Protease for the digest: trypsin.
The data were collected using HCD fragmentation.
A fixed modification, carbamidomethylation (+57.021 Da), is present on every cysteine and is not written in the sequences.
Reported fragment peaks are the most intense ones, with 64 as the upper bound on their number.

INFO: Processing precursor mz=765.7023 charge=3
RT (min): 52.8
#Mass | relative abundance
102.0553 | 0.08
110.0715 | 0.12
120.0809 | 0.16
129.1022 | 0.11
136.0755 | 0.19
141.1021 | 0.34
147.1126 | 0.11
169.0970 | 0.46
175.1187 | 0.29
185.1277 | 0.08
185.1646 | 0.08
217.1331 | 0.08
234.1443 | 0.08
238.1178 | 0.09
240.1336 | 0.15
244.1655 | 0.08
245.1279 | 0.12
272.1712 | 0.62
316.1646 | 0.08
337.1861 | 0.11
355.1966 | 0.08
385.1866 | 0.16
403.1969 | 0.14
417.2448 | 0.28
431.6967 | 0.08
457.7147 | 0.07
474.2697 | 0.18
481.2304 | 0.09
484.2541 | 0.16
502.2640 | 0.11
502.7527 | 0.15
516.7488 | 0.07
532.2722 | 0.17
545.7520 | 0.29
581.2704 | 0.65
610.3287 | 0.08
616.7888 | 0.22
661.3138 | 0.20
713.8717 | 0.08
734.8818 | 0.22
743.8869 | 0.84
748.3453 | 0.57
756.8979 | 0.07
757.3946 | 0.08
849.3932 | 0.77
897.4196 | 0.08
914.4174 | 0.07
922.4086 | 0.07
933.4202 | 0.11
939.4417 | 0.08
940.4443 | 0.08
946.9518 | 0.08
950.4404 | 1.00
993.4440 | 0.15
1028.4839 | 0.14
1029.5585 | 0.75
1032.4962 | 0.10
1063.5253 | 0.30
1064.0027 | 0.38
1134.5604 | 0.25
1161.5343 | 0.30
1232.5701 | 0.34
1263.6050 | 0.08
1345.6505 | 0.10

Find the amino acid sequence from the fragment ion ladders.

For precursor m/z 765.7023 and charge 3+: neutral mass 2294.085 Da.

y ladder (C-terminus first), start = water + proton (19.018):
y1 175.1187: +156.1009 = R
y3 417.2448: +242.1261 = maybe E + L/I, or K + N; order not shown
y4 532.2722: +115.0274 = D
y5 661.3138: +129.0416 = E
y6 748.3453: +87.0315 = S
y7 849.3932: +101.0479 = T
y8 950.4404: +101.0472 = T
y9 1063.5253: +113.0849 = L/I
y10 1134.5604: +71.0351 = A
y11 1263.6050: +129.0446 = E
Remainder from the last y ion to MH+: 1031.49 = an unresolved gap

Take a proton (1.007) as the start and read the b series from the N-terminus:
b2 169.0970: +168.0897 = maybe A + P; order not shown
b3 240.1336: +71.0366 = A
b4 403.1969: +163.0633 = Y
b5 502.2640: +99.0671 = V
b(n) 933.4202: +431.1562 = an unresolved gap
b(n) 1032.4962: +99.0760 = V
b(n) 1161.5343: +129.0381 = E
b(n) 1232.5701: +71.0358 = A
b(n) 1345.6505: +113.0804 = L/I

That gives {168.0897}AYV{431.1562}VEALTTSED{242.1261}R; these steps do not settle the rest. Each L may be isoleucine.

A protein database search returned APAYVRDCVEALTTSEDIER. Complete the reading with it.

- AP: calculated 168.090, observed 168.0897
- RDC[Carbamidomethyl]: calculated 431.159, observed 431.1562
- IE: calculated 242.127, observed 242.1261
The peptide's calculated mass is 2294.085 Da.

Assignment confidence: 0.99
Explained peaks: 102.0553: Imm-E | 136.0755: Imm-Y | 141.1021: a2 | 169.0970: b2 | 175.1187: y1 | 185.1277: int. AL | 240.1336: b3 | 385.1866: b4-H2O | 403.1969: b4 | 417.2448: y3 | 474.2697: a5 | 484.2541: b5-H2O | 502.2640: b5 | 516.7488: b9^2 | 532.2722: y4 | 581.2704: b10^2 | 616.7888: b11^2 | 661.3138: y5 | 748.3453: y6 | 849.3932: y7 | 897.4196: y15^2 | 933.4202: b8 | 946.9518: y16^2 | 950.4404: y8 | 1028.4839: y17^2 | 1032.4962: b9 | 1063.5253: y9 | 1064.0027: y18^2 | 1134.5604: y10 | 1161.5343: b10 | 1232.5701: b11 | 1263.6050: y11 | 1345.6505: b12